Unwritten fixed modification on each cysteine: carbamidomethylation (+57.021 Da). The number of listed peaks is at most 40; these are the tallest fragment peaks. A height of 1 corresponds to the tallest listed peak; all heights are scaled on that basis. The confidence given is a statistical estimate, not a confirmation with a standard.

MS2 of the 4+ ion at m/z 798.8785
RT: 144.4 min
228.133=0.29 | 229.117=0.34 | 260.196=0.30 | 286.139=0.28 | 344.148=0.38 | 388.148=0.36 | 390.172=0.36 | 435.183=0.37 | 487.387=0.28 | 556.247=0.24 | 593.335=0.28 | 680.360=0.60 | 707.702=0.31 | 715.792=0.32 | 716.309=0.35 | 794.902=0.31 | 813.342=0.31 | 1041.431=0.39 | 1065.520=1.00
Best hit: VDSDATHSPMFNQVEGLWIGDNVSFADLK, 0.90
Formula: C141H210N36O47S | Bonds covered: 7 of 28 | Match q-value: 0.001 | Protein: Phenylalanine--tRNA ligase alpha subunit (pheS, Q1LP76) | Order not fixed by the main ion series: V1-S8, P9-M10, F11-Q13, V14-I19, G20-V23, F25-D27, L28-K29
Peak assignments: int. QV at 228.133, int. VE at 229.117, y2 at 260.196, int. VEG at 286.139, y5 at 593.335, y6 at 680.360, b13(2+) at 715.792, b8 at 813.342, b10 at 1041.431, y10 at 1065.520

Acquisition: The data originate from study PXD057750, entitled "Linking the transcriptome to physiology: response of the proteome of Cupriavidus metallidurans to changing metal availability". Organism of origin: Cupriavidus metallidurans CH34. Recorded for this sample: medium: Tris-buffered mineral salt medium with sodium gluconate. Protein cleavage by trypsin. The spectra come from Orbitrap Exploris 480, and fragmentation was by HCD.